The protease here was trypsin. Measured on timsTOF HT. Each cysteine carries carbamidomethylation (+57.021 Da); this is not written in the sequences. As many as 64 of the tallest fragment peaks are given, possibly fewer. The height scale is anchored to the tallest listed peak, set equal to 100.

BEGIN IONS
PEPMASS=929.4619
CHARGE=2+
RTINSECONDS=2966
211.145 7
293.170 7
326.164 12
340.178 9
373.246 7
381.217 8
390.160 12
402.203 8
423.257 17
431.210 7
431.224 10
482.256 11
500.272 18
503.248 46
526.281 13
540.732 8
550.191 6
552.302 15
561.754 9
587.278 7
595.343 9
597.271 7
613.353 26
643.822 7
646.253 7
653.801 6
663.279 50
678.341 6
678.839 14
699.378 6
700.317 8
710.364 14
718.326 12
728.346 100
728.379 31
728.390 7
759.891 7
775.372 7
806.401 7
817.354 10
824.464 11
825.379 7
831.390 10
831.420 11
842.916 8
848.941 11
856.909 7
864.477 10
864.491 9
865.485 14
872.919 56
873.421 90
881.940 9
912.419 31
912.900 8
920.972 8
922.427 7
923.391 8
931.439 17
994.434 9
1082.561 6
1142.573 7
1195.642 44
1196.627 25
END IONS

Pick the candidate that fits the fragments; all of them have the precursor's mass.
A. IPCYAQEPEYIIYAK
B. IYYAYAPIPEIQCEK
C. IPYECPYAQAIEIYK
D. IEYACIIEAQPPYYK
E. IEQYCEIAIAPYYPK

The answer is C. How many b and y ions does each candidate match? 3 for A, 1 for B, 11 for C, 1 for D and 1 for E.

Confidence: 0.99
Ion assignments: 211.145 (b2+); 423.257 (y3+); 503.248 (b4+); 552.302 (y4+); 663.279 (b5+); 678.341 (y11++); 864.477 (y7+); 872.919 (y14++); 873.421 (y14++ isotope); 923.391 (b7+); 994.434 (b8+); 1195.642 (y10+)